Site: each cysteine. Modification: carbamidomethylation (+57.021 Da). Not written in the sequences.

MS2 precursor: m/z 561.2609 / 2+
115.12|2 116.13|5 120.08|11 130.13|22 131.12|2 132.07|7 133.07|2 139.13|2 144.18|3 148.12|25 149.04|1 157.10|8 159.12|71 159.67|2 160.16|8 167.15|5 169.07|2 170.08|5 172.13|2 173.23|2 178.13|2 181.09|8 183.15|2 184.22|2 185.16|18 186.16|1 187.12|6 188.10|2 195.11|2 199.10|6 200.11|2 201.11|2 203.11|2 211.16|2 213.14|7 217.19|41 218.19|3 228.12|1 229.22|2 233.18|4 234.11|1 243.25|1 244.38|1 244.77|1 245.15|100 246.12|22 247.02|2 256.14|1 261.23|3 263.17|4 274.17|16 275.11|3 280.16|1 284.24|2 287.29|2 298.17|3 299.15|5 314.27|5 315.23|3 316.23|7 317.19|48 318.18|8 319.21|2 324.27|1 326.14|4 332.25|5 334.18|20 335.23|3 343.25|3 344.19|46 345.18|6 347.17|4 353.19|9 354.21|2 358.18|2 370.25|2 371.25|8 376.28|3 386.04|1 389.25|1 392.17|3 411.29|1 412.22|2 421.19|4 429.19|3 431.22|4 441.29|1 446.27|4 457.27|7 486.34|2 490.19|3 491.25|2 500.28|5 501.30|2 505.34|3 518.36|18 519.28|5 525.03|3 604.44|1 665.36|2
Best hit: DEVLFPSWE (prob. 0.99)
Mass error: -0.4 ppm
Matched intensity: 58%
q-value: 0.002
Neutral mass: 1120.507 Da
Specificity: one end was not made by the enzyme
Order not fixed by the main ion series: D1-E2
Matched peaks: 120.08 is imm F, 130.13 is y1-H2O, 148.12 is y1, 159.12 is imm W, 217.19 is a2, 245.15 is b2, 317.19 is y2-NH3, 326.14 is b3-H2O, 334.18 is y2, 344.19 is b3, 421.19 is y3, 457.27 is b4, 500.28 is y4-H2O, 501.30 is y4-H2O iso1, 518.36 is y4, 519.28 is y4 iso1, 665.36 is y5

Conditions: enzyme=trypsin. The experiment used HCD for fragmentation. Low-resolution MS/MS; allow 0.5 m/z on fragment masses.